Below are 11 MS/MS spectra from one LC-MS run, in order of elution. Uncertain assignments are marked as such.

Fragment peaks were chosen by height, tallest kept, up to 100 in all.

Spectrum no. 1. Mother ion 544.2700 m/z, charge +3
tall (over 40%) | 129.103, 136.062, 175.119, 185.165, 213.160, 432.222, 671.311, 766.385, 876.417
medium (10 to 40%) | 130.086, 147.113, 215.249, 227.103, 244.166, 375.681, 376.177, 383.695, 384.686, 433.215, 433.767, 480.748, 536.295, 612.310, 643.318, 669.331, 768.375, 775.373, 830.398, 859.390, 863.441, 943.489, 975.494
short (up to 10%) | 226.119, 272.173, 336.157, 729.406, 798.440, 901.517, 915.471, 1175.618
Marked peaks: y5+ at 612.310 | y6+ at 669.331 | y7+ at 766.385 | y7++ at 383.695 | y8+ at 863.441 | y8++ at 432.222 | y9++ at 480.748 | b5+ at 671.311 | b5++ at 336.157 | b6++ at 384.686 | b7++ at 433.215 | b6-H2O++ at 375.681 | a5+ at 643.318 | internal-PQ at 226.119 | internal-EP at 227.103 | internal-PGPQR at 536.295
First choice: QRQEEPPPGPQRPD (probable)

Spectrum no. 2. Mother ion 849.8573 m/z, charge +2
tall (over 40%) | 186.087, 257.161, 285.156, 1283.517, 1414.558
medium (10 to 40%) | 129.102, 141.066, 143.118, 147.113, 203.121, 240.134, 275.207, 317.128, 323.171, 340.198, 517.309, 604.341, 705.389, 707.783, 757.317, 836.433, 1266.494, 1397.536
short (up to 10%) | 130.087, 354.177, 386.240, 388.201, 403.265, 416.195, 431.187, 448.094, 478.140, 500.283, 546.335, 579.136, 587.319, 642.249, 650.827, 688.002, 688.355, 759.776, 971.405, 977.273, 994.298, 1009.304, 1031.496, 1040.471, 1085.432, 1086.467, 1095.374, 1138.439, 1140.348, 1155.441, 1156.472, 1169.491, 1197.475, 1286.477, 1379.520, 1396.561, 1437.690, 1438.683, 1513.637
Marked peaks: y1+ at 147.113 | y2+ at 275.207 | y3+ at 403.265 | y4+ at 517.309 | y5+ at 604.341 | y6+ at 705.389 | y11+ at 1283.517 | y12+ at 1414.558 | y12++ at 707.783 | y13+ at 1513.637 | y13++ at 757.317 | b3+ at 186.087 | b4+ at 285.156 | b5+ at 416.195 | b11+ at 1095.374 | y1-H2O+ at 129.102 | y1-NH3+ at 130.087 | y3-NH3+ at 386.240 | y4-NH3+ at 500.283 | y5-NH3+ at 587.319 | y11-NH3+ at 1266.494 | y12-NH3+ at 1397.536 | a4+ at 257.161 | a5+ at 388.201 | internal-TSNQ at 431.187
First choice: GGAVMCE(-18.01)NCM(+15.99)TSNQKK (probable)

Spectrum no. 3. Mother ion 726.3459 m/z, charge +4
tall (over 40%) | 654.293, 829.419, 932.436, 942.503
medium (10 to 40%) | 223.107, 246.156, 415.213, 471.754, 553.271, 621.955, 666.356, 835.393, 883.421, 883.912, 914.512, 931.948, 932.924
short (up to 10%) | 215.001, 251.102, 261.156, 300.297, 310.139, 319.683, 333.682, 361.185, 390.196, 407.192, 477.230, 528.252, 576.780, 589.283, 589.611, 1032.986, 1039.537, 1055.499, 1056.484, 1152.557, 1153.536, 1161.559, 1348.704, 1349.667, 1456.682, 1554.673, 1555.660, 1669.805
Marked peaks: y3+ at 261.156 | y4+ at 390.196 | y5+ at 477.230 | y15+ at 1554.673 | y19+++ at 654.293 | b5+ at 553.271 | b6+ at 666.356 | b6++ at 333.682 | b7+ at 829.419 | b7++ at 415.213 | b8+ at 942.503 | b8++ at 471.754 | y18-H3PO4++ at 883.421 | y19-H3PO4++ at 931.948 | a8+ at 914.512 | internal-PPD at 310.139 | internal-PPPD at 407.192
First choice: RPPSDLYLPPPDHGTPARGS(+79.97)PHSEGGK (likely) or RPPSDLYLPPPDHGT(+79.97)PARGSPHSEGGK (unlikely)
Localization is not certain.

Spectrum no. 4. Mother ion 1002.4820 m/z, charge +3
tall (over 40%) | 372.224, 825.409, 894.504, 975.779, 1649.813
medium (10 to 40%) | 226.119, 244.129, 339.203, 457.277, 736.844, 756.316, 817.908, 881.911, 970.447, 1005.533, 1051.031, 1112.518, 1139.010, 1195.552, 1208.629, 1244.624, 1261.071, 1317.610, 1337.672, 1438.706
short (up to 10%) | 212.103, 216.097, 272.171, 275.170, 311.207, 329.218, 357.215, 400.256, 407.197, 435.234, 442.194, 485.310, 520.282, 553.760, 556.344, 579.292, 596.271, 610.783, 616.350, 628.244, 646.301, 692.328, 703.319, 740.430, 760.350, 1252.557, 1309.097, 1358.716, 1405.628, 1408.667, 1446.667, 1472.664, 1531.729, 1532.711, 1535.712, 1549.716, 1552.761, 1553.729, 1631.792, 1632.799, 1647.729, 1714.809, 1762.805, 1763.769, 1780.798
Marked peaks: y3+ at 275.170 | y4+ at 372.224 | y5+ at 485.310 | y6+ at 616.350 | y13+ at 1358.716 | b7+ at 579.292 | b11++ at 553.760 | b12++ at 610.783 | b13++ at 646.301 | b14+ at 1405.628 | b14++ at 703.319 | b16++ at 760.350 | b17+ at 1647.729 | b23++ at 1139.010 | b24++ at 1195.552 | b25++ at 1261.071 | b26++ at 1317.610 | b25-NH3++ at 1252.557 | b26-NH3++ at 1309.097 | internal-GGP at 212.103 | internal-PAG at 226.119 | internal-IPAG at 339.203
First choice: GRGGPPGQFHDNANGGQN(+0.98)GTVQEIMIPAGK (likely) or GRGGPPGQFHDNANGGQNGTVQ(+0.98)EIMIPAGK (unlikely)
Localization is not certain.

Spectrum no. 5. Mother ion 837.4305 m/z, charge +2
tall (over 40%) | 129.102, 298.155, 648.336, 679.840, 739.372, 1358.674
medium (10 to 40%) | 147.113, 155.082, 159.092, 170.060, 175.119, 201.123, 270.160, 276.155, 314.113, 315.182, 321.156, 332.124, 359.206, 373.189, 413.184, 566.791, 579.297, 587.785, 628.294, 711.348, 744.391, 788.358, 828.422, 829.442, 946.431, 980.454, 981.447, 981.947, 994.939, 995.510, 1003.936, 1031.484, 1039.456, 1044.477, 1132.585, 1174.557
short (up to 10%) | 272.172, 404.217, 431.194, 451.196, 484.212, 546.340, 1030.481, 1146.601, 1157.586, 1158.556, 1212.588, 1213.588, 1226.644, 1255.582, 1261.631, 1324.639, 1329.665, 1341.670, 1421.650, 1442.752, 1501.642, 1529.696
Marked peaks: y1+ at 147.113 | y2+ at 276.155 | y3+ at 404.217 | y5+ at 648.336 | y8+ at 995.510 | y9+ at 1132.585 | y9++ at 566.791 | y10+ at 1261.631 | y11+ at 1358.674 | y11++ at 679.840 | b2+ at 315.182 | y1-H2O+ at 129.102 | y6-NH3+ at 744.391 | b2-NH3+ at 298.155 | prec-NH3++ at 828.422 | internal-PFQ at 373.189 | internal-PEHS at 451.196 | internal-PEHSFL at 711.348 | W immonium at 159.092
First choice: WKPEHSFLPFQEK at M+1 (confident)

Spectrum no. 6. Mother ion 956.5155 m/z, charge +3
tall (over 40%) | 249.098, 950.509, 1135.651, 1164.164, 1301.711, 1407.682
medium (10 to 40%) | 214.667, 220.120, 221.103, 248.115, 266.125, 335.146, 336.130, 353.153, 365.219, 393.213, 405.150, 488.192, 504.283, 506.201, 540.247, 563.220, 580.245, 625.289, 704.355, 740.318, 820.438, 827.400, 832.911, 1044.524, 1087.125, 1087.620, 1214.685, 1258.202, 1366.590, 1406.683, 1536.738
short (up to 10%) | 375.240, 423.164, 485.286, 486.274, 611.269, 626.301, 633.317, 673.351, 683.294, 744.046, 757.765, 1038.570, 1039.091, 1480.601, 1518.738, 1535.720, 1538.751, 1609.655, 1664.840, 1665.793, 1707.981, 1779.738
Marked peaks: y9+ at 1044.524 | y15++ at 820.438 | y19++ at 1038.570 | y20++ at 1087.125 | y21++ at 1135.651 | y22++ at 1164.164 | y23++ at 1214.685 | y24++ at 1258.202 | y25++ at 1301.711 | b2+ at 266.125 | b3+ at 353.153 | b2-H2O+ at 248.115 | b2-NH3+ at 249.098 | b3-H2O+ at 335.146 | b3-NH3+ at 336.130 | b4-NH3+ at 423.164 | b6-H2O+ at 580.245 | prec-H2O+++ at 950.509 | y20++ isotope at 1087.620
First choice: QHSSTGPPPLLLAPR(+14.02)ASVPSMQIQGQR (unlikely)

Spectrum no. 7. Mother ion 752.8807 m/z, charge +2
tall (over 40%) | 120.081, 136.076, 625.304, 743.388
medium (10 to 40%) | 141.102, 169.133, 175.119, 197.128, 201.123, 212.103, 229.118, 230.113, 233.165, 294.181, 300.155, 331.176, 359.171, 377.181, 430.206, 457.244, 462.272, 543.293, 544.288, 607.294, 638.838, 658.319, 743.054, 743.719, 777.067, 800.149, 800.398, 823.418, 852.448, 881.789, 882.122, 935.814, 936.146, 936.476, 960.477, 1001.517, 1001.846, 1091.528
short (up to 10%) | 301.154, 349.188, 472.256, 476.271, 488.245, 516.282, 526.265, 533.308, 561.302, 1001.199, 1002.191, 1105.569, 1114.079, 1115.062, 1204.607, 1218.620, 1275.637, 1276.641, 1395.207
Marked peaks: y4+ at 476.271 | y7+ at 823.418 | y8+ at 960.477 | y10+ at 1204.607 | y11+ at 1275.637 | b2+ at 229.118 | b3+ at 300.155 | b5-H2O+ at 526.265 | a2+ at 201.123 | F immonium at 120.081 | y11+ isotope at 1276.641
First choice: VEAIMHAFESLEK at M+1 (likely)

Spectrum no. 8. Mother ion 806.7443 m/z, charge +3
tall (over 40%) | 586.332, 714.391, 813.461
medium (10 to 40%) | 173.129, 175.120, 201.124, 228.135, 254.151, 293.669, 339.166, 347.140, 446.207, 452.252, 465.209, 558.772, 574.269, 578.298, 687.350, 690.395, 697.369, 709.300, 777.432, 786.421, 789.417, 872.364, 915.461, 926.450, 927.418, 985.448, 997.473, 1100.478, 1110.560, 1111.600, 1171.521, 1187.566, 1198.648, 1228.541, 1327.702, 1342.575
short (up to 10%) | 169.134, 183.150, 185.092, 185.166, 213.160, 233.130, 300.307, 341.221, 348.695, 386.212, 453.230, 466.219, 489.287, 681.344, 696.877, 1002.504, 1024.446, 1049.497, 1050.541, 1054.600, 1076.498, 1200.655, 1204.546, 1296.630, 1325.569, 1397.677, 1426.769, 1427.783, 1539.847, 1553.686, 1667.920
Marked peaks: y1+ at 175.120 | y3+ at 453.230 | y5+ at 681.344 | y8+ at 926.450 | y9+ at 997.473 | y10+ at 1110.560 | y12+ at 1296.630 | y13+ at 1397.677 | b6+ at 690.395 | b7+ at 777.432
First choice: RVVSTFSKDTGELASASLDFMR at M+1 (probable)

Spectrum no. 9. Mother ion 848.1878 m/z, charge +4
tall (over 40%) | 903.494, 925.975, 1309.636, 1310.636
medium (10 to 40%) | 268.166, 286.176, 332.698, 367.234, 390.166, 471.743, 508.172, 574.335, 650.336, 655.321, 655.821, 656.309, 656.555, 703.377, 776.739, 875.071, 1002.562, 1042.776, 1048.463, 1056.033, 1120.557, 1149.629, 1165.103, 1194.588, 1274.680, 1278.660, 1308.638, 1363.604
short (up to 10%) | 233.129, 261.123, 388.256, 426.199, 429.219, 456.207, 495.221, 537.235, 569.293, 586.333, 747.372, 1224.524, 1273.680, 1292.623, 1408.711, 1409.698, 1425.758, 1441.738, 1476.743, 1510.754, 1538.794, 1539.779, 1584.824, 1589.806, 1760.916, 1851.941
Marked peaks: y3+ at 388.256 | y4+ at 574.335 | y5+ at 703.377 | y7+ at 903.494 | y8+ at 1002.562 | y9+ at 1149.629 | y11+ at 1441.738 | y12+ at 1538.794 | b4+ at 495.221 | b11+ at 1425.758 | b16++ at 925.975 | b18++ at 1056.033 | b19++ at 1120.557 | b19+++ at 747.372 | internal-EPY at 390.166 | internal-PAGAE at 426.199 | internal-PYEF at 537.235
First choice: HEEVKELYQRLPAGAEPYEFVSLEWLQK at M+1 (probable)

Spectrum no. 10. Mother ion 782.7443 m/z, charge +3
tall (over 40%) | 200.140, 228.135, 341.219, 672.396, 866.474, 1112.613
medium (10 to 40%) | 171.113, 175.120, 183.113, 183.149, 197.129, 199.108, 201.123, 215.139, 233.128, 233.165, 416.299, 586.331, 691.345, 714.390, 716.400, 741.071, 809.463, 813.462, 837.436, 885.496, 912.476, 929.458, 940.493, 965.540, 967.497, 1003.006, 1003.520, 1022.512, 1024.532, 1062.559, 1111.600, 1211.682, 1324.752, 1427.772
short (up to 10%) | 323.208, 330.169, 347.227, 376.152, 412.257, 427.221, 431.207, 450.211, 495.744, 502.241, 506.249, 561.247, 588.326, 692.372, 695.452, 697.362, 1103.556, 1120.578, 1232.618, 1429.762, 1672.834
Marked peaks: y3+ at 347.227 | y6+ at 672.396 | y8+ at 866.474 | y9+ at 965.540 | y10+ at 1112.613 | y11+ at 1211.682 | y12+ at 1324.752 | y13+ at 1427.772 | y13++ at 714.390 | y19++ at 967.497 | y20++ at 1003.006 | b2+ at 228.135 | b3+ at 341.219 | b4+ at 412.257 | b3-H2O+ at 323.208 | a2+ at 200.140 | internal-TV-H2O at 183.113 | internal-TV at 201.123 | internal-LDT at 330.169 | internal-PLDT at 427.221
First choice: NLLAGGFGGMCLVFVGHPLDTVK at M+1 (confident)

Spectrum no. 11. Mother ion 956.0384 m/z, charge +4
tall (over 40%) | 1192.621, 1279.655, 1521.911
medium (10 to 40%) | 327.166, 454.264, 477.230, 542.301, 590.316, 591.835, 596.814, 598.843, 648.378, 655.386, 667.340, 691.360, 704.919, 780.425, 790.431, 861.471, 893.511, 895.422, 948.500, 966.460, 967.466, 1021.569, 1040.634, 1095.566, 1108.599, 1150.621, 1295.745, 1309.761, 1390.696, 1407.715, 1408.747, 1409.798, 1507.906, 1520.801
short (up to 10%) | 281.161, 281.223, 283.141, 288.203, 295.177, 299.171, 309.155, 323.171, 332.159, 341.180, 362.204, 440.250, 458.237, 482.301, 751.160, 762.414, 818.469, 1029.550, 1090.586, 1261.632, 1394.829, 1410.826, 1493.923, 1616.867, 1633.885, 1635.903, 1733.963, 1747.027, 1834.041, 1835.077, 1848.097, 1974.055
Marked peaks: y3+ at 362.204 | y4+ at 477.230 | y5+ at 590.316 | y6+ at 691.360 | y7+ at 790.431 | y8+ at 861.471 | y9+ at 948.500 | y10+ at 1095.566 | y11+ at 1192.621 | y11++ at 596.814 | y12+ at 1279.655 | y13+ at 1407.715 | y14+ at 1520.801 | y15+ at 1633.885 | y19+ at 1974.055 | y22++ at 1150.621 | b9+ at 1040.634 | b12+ at 1295.745 | b12++ at 648.378 | b13++ at 704.919 | b14+ at 1521.911 | b16+ at 1747.027 | y12-H2O+ at 1261.632 | y13-NH3+ at 1390.696 | y15-NH3+ at 1616.867 | y20-NH3++ at 1029.550 | a14+ at 1493.923 | internal-PQT-H2O at 309.155 | internal-PQT at 327.166 | internal-SPF at 332.159 | internal-PGSV at 341.180 | internal-LPQT at 440.250 | internal-PGSVL at 454.264 | internal-PNFV at 458.237 | internal-PSALL at 482.301
First choice: VLPNFVSR(+14.02)LPSALLPQTPGSVLLQSPFSAVTLDQSK (likely)

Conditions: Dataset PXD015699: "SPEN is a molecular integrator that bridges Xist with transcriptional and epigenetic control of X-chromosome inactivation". Sample: Mus musculus. Sample conditions: material: nuclear extract; extract: GFP-trap immunoprecipitate. Enzyme: trypsin. The instrument in this experiment was Q Exactive HF-X; ions were fragmented by HCD.